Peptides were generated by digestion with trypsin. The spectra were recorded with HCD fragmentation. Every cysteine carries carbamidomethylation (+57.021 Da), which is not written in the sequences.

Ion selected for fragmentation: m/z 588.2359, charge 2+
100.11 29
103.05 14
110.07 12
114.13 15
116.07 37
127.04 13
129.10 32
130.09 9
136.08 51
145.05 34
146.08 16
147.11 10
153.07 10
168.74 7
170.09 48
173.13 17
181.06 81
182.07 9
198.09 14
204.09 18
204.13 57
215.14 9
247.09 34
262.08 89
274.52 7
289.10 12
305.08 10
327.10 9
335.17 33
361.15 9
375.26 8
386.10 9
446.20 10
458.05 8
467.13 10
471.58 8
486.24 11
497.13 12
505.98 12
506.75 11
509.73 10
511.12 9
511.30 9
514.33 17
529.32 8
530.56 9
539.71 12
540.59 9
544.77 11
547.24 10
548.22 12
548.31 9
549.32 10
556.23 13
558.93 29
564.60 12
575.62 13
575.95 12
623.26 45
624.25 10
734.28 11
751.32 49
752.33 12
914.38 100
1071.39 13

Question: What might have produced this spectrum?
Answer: NM(ox)YQCQMGK, 99%

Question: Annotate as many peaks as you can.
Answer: 129.10: y1-H2O, 130.09: y1-NH3, 136.08: immonium Y, 147.11: y1, 198.09: b2-CH4SO, 204.13: y2, 262.08: b2, 335.17: y3, 361.15: b3-CH4SO, 446.20: y4-NH3, 556.23: precursor-CH4SO++, 623.26: y5, 751.32: y6, 914.38: y7

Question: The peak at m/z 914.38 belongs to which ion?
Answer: Identity of m/z 914.38: y7 - the last 7 residues (YQCQMGK), charge 1+.

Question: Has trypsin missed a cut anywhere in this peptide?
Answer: No.

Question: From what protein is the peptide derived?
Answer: DNA-directed RNA polymerase I subunit RPA2 (POLR1B, Q9H9Y6), residues 685 to 693.

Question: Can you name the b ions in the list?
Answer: b2.